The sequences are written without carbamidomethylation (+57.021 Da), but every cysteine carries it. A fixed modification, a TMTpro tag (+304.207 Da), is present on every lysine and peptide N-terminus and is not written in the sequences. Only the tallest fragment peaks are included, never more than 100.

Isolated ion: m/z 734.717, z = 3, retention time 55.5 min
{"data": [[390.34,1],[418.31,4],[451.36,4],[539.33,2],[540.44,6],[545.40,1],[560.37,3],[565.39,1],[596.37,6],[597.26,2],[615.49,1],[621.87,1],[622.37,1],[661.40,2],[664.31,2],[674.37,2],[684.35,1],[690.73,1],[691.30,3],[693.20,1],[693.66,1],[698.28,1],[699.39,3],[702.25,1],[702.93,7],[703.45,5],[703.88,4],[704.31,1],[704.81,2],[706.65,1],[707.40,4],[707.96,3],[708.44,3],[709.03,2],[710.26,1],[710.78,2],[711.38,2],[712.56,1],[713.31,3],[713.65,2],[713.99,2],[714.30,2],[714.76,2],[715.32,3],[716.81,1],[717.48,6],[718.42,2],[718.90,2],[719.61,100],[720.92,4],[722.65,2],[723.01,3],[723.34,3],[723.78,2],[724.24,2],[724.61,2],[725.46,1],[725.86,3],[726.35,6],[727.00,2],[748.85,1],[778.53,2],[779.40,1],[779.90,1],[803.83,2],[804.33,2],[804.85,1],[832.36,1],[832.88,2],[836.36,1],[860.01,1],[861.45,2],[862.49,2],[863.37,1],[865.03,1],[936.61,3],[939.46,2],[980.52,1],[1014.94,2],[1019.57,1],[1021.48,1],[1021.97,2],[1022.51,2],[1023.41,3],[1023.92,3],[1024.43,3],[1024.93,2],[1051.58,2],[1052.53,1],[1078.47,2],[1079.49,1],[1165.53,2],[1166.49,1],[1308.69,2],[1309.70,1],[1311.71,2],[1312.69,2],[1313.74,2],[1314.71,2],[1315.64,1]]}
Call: LAAFAGTTSGCHQGPGPLR
Match confidence: highly likely
Close rivals: none
Modifications: only the fixed ones
Molecular formula: C89[13C]7H153N27[15N]2O28S
Protein match: Inactive tyrosine-protein kinase PRAG1 (PRAG1, Q86YV5)
Protein positions: 211-229
Measured neutral mass: 2201.129 Da
Residues whose order the peaks leave open: F4-A5, G6-T7, T8-Q13, P15-R19
Peak labels:
- 539.33: y5
- 596.37: y6
- 418.31: b1
- 560.37: b3
- 778.53: b5
- 936.61: b7
- 803.83: b13²⁺
- 597.26: y6 isotope
- 779.40: b5 isotope

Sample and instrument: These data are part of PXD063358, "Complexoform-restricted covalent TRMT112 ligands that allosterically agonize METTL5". Material from Homo sapiens was analysed. Experimental condition: strain: Ramos; material: cells; extract: streptavidin enrichment of probe-labelled proteins (protein-directed ABPP); method: TMT multiplex, MS3, Orbitrap; multiplexed conditions: DMSO or competitors FWG-1A, FWG-1B, FWG-2A, FWG-2B (50 µM, 3 h) followed by alkyne probes FWG-3A, FWG-3B, FWG-4A, FWG-4B (10 µM, 1 h); fraction: 10. Digestion: trypsin. Fragmented using CID. MS2 resolution: low (0.5 m/z tolerance).